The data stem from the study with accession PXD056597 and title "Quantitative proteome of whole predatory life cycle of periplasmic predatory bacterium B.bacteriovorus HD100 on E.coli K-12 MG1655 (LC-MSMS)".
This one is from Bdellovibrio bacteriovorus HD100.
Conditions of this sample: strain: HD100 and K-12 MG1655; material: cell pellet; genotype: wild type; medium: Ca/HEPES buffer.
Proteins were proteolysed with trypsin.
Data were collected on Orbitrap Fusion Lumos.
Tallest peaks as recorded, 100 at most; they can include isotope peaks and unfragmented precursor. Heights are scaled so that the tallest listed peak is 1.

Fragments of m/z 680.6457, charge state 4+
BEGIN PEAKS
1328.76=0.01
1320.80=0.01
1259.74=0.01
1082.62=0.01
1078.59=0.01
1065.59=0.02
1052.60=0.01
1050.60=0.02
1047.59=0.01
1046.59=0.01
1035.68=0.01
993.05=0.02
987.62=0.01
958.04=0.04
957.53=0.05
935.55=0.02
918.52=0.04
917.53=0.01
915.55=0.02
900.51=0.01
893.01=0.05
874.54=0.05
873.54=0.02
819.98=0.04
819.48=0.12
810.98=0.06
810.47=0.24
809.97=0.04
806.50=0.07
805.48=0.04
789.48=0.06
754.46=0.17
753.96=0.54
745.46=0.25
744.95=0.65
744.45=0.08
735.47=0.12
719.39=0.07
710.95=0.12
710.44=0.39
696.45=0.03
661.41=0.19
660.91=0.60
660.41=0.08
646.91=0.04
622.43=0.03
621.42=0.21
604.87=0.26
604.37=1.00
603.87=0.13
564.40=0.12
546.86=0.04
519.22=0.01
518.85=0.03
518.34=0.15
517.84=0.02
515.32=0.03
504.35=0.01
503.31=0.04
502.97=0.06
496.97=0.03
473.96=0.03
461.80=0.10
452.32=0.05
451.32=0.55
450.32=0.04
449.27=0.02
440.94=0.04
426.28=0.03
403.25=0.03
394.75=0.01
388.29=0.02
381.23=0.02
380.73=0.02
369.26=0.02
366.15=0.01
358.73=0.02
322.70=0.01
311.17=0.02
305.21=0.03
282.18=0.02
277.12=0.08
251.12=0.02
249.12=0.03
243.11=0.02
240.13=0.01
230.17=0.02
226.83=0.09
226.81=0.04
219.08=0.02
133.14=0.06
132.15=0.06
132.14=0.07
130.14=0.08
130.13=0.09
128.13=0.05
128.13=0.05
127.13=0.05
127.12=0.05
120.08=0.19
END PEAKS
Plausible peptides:
* [TMTpro]-K[TMTpro]NAIGDIVSMFEANGLK[TMTpro] 99%
Modifications: a TMTpro tag on the N-terminus, a TMTpro tag on K1 and a TMTpro tag on K17
Precursor error: -0.8 ppm
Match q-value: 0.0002
Assignments: 451.32 (y1) | 564.40 (y2) | 621.42 (y3) | 735.47 (y4) | 806.50 (y5) | 935.55 (y6) | 1082.62 (y7) | 369.26 (b1++) | 426.28 (b2++) | 461.80 (b3++) | 1035.68 (b4) | 518.34 (b4++) | 546.86 (b5++) | 604.37 (b6++) | 1320.80 (b7) | 660.91 (b7++) | 710.44 (b8++) | 753.96 (b9++) | 819.48 (b10++) | 893.01 (b11++) | 957.53 (b12++) | 993.05 (b13++) | 1078.59 (b15++) | 789.48 (y5-NH3) | 917.53 (y6-H2O) | 918.52 (y6-NH3) | 1065.59 (y7-NH3) | 744.95 (b9-H2O++) | 810.47 (b10-H2O++) | 219.08 (internal SM) | 243.11 (internal ANG) | 249.12 (internal FE-CO) | 277.12 (internal FE) | 366.15 (internal SMF) | 120.08 (F immonium) | 305.21 (tag ion) | 127.12 (reporter) | 127.13 (reporter) | 128.13 (reporter) | 128.13 (reporter) | 130.13 (reporter) | 130.14 (reporter) | 132.14 (reporter) | 132.15 (reporter) | 133.14 (reporter) | 452.32 (y1 13C) | 518.85 (b4++ 13C) | 604.87 (b6++ 13C) | 622.43 (y3 13C) | 661.41 (b7++ 13C) | 710.95 (b8++ 13C) | 745.46 (b9-H2O++ 13C) | 754.46 (b9++ 13C) | 810.98 (b10-H2O++ 13C) | 819.98 (b10++ 13C) | 958.04 (b12++ 13C)